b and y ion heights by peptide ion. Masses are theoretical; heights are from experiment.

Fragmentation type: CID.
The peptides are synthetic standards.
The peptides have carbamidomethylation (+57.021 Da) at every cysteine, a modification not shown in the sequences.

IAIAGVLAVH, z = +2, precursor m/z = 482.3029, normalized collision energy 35
(156.08, 2) = y1
(185.13, 17) = b2
(255.15, 5) = y2
(269.67, 2) = y5++
(298.21, 20) = b3
(326.18, 19) = y3
(333.70, 4) = y7++
(369.25, 100) = b4
(390.24, 34) = y8++
(425.76, 29) = y9++
(426.27, 14) = b5
(439.27, 46) = y4
(525.34, 15) = b6
(538.33, 10) = y5
(595.36, 54) = y6
(638.42, 17) = b7
(666.39, 45) = y7
(709.46, 4) = b8
(779.48, 40) = y8
(808.53, 4) = b9
(850.51, 10) = y9

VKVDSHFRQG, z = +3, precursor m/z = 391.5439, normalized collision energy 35
(228.17, 6) = b2
(322.67, 6) = y5++
(327.24, 3) = b3
(333.68, 6) = b6++
(360.20, 5) = y3
(366.18, 66) = y6++
(407.22, 2) = b7++
(423.70, 9) = y7++
(442.27, 18) = b4
(473.23, 100) = y8++
(485.27, 2) = b8++
(507.27, 16) = y4
(529.30, 4) = b5
(537.28, 35) = y9++
(549.30, 6) = b9++
(731.36, 2) = y6

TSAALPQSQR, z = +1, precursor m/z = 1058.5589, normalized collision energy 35
(303.18, 2) = y2
(331.16, 4) = b4
(390.21, 11) = y3
(444.25, 11) = b5
(518.27, 4) = y4
(615.32, 100) = y5
(669.36, 4) = b7
(728.40, 36) = y6
(799.44, 28) = y7
(870.48, 30) = y8
(884.45, 6) = b9
(957.51, 23) = y9

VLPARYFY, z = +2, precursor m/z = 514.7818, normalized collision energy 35
(182.08, 2) = y1
(213.16, 9) = b2
(408.71, 100) = y6++
(424.24, 2) = b7++
(816.40, 29) = y6
(847.48, 3) = b7

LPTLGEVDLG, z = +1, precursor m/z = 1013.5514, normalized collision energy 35
(312.19, 2) = b3
(425.28, 3) = b4
(482.30, 3) = b5
(589.28, 2) = y6
(611.34, 19) = b6
(702.37, 7) = y7
(710.41, 41) = b7
(803.41, 6) = y8
(825.44, 100) = b8
(900.47, 10) = y9
(938.52, 94) = b9

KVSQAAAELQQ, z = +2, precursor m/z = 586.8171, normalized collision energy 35
(228.17, 2) = b2
(257.65, 14) = b5++
(275.14, 15) = y2
(315.20, 3) = b3
(388.22, 26) = y3
(443.26, 9) = b4
(449.75, 6) = b9++
(513.78, 30) = b10++
(514.30, 32) = b5
(517.26, 31) = y4
(656.37, 55) = b7
(659.34, 16) = y6
(730.37, 13) = y7
(785.42, 52) = b8
(858.43, 5) = y8
(898.50, 54) = b9
(945.46, 9) = y9
(1026.56, 100) = b10

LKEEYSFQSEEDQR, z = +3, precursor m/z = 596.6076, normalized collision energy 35
(175.12, 2) = y1
(242.19, 6) = b2
(303.18, 36) = y2
(371.23, 3) = b3
(375.69, 3) = b6++
(382.16, 13) = y6++
(418.20, 20) = y3
(446.19, 17) = y7++
(449.22, 10) = b7++
(500.27, 12) = b4
(513.25, 59) = b8++
(519.73, 15) = y8++
(547.25, 61) = y4
(556.77, 19) = b9++
(563.24, 23) = y9++
(621.29, 22) = b10++
(644.78, 11) = y10++
(663.33, 27) = b5
(676.29, 38) = y5
(685.81, 13) = b11++
(709.30, 3) = y11++
(743.32, 43) = b12++
(750.37, 17) = b6
(763.32, 100) = y6
(773.82, 8) = y12++
(807.35, 7) = b13++
(837.87, 1) = y13++
(891.38, 14) = y7
(897.44, 32) = b7
(1025.49, 15) = b8
(1112.53, 3) = b9

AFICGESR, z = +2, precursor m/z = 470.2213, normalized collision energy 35
(219.11, 42) = b2
(262.15, 8) = y2
(304.63, 2) = y5++
(332.20, 21) = b3
(361.17, 100) = y6++
(391.19, 3) = y3
(434.70, 12) = y7++
(448.22, 38) = y4
(492.23, 11) = b4
(549.25, 2) = b5
(608.25, 96) = y5
(678.29, 5) = b6
(721.33, 72) = y6
(765.32, 1) = b7

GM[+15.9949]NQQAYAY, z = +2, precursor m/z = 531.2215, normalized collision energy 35
(182.08, 55) = y1
(205.06, 1) = b2
(253.12, 73) = y2
(319.11, 2) = b3
(416.18, 59) = y3
(447.17, 27) = b4
(487.22, 60) = y4
(575.22, 56) = b5
(615.28, 28) = y5
(646.26, 62) = b6
(743.34, 2) = y6
(809.32, 100) = b7
(880.36, 100) = b8

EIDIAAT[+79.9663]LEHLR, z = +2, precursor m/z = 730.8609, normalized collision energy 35
(243.13, 16) = b2
(288.20, 18) = y2
(358.16, 30) = b3
(424.70, 11) = y6++
(425.26, 86) = y3
(460.22, 14) = y7++
(471.24, 76) = b4
(495.74, 24) = y8++
(542.28, 93) = b5
(552.28, 66) = y9++
(554.30, 71) = y4
(587.26, 13) = b10++
(609.80, 37) = y10++
(613.32, 26) = b6
(643.81, 19) = b11++
(666.34, 56) = y11++
(667.39, 100) = y5
(794.33, 4) = b7
(848.40, 31) = y6
(907.42, 8) = b8
(919.44, 32) = y7
(990.48, 70) = y8
(1036.46, 10) = b9
(1103.56, 8) = y9
(1173.52, 6) = b10
(1218.59, 10) = y10
(1286.60, 8) = b11
(1331.67, 4) = y11

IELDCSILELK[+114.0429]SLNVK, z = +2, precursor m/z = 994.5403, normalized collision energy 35
(356.22, 4) = b3
(360.22, 15) = y3
(471.24, 5) = b4
(473.31, 14) = y4
(522.81, 2) = y8++
(560.34, 66) = y5
(631.28, 5) = b5
(635.89, 2) = y10++
(718.31, 15) = b6
(759.42, 16) = y12++
(802.48, 75) = y6
(814.93, 2) = b13++
(816.93, 16) = y13++
(831.39, 31) = b7
(871.95, 4) = b14++
(873.48, 40) = y14++
(915.56, 73) = y7
(921.49, 8) = b15++
(938.00, 24) = y15++
(944.48, 23) = b8
(1044.60, 86) = y8
(1073.52, 28) = b9
(1157.69, 100) = y9
(1186.60, 25) = b10
(1270.77, 25) = y10
(1357.80, 24) = y11
(1428.74, 25) = b11
(1515.77, 6) = b12
(1517.84, 17) = y12
(1628.86, 12) = b13
(1632.86, 6) = y13
(1742.90, 5) = b14
(1745.95, 4) = y14
(1841.97, 5) = b15

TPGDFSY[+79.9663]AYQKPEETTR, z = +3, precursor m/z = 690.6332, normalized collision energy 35
(366.68, 7) = y6++
(371.16, 10) = b4
(377.21, 5) = y3
(430.73, 15) = y7++
(506.26, 8) = y4
(518.22, 5) = b5
(576.29, 7) = y9++
(605.26, 2) = b6
(611.81, 7) = y10++
(635.30, 3) = y5
(669.77, 2) = b11++
(732.35, 83) = y6
(733.32, 48) = y11++
(776.84, 48) = y12++
(782.82, 3) = b13++
(847.34, 2) = b14++
(848.29, 3) = b7
(850.37, 62) = y13++
(860.45, 10) = y7
(907.89, 27) = y14++
(919.32, 8) = b8
(936.40, 100) = y15++
(984.92, 3) = y16++
(988.51, 3) = y8
(1082.39, 2) = b9
(1151.57, 2) = y9
(1210.45, 12) = b10

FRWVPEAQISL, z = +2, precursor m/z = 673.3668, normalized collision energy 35
(219.13, 12) = y2
(304.18, 2) = b2
(332.22, 6) = y3
(443.73, 6) = b7++
(460.28, 5) = y4
(490.26, 2) = b3
(507.76, 26) = b8++
(531.31, 4) = y5
(564.30, 78) = b9++
(589.32, 88) = b4
(599.83, 15) = y10++
(607.82, 100) = b10++
(660.36, 4) = y6
(686.38, 2) = b5
(757.41, 77) = y7
(815.42, 7) = b6
(856.48, 2) = y8
(886.46, 14) = b7
(1014.52, 26) = b8
(1042.56, 2) = y9
(1127.60, 36) = b9
(1214.63, 1) = b10

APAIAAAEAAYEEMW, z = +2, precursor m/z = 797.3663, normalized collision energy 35
(336.14, 17) = y2
(353.22, 10) = b4
(424.26, 6) = b5
(465.18, 7) = y3
(495.29, 13) = b6
(566.33, 20) = b7
(594.22, 28) = y4
(695.37, 100) = b8
(757.29, 37) = y5
(766.41, 31) = b9
(828.32, 13) = y6
(837.45, 54) = b10
(899.36, 21) = y7
(1000.51, 52) = b11
(1028.40, 15) = y8
(1099.44, 12) = y9
(1129.55, 22) = b12
(1170.48, 7) = y10
(1241.51, 17) = y11
(1258.59, 71) = b13
(1354.60, 1) = y12
(1389.64, 66) = b14